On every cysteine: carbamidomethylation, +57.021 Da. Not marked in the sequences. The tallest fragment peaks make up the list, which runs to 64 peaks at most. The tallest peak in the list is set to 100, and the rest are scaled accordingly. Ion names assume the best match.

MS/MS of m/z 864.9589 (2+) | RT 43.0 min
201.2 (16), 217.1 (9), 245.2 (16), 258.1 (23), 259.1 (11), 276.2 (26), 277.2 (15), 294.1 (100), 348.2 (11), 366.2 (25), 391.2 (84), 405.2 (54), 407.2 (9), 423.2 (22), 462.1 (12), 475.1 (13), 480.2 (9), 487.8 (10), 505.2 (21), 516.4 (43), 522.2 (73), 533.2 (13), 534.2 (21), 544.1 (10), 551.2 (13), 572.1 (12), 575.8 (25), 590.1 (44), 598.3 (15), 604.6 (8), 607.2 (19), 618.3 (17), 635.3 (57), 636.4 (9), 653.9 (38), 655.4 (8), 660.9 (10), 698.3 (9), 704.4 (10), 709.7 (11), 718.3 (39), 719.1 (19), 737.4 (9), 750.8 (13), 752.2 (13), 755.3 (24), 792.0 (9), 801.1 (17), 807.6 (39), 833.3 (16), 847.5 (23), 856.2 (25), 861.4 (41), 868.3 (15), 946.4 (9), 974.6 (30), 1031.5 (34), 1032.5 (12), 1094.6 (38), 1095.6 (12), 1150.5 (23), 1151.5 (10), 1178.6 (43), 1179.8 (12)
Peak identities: 294.1 = y2 +FK, 423.2 = y3 +E, 551.2 = y4 +Q, 698.3 = y5 +F, 755.3 = y6 +G, 868.3 = y7 +L, 1094.6 = y9 +PE, 604.6 = y10^2+ +I, 807.6 = y13^2+ +LHR, 366.2 = b3 +DLH, 522.2 = b4 +R, 635.3 = b5 +I, 861.4 = b7 +PE, 974.6 = b8 +L, 1031.5 = b9 +G, 516.4 = b9^2+, 1178.6 = b10 +F, 590.1 = b10^2+, 653.9 = b11^2+ +Q, 718.3 = b12^2+ +E, 792.0 = b13^2+ +F, 276.2 = y2-H2O, 405.2 = y3-H2O, 534.2 = y4-NH3, 348.2 = b3-H2O, 505.2 = b4-NH3, 618.3 = b5-NH3, 704.4 = a6, 856.2 = p-H2O^2+, 636.4 = b5 13C, 1032.5 = b9 13C, 1095.6 = y9 13C, 1179.8 = b10 13C
What it could be:
1) DLHRIPELGFQEFK 99%
Modified residues: none
Elemental formula: C80H121N21O22
Calculated mass: 1727.8995 Da
Matched intensity: 66%
Bonds covered: 11 of 13
Organism: Bacillus subtilis
Precursor neutral mass: 1727.903 Da
Order taken from the database: L2-H3, P6-E7

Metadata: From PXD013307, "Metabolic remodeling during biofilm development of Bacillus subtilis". Derived from Bacillus subtilis subsp. subtilis NCIB 3610 = ATCC 6051 = DSM 10. Experimental condition: strain: NCIB 3610; material: pellicle biofilm cells; time: 28 h. Enzyme used for proteolysis: trypsin. Fragmentation = HCD. Expect fragment mass errors of up to 0.5 m/z.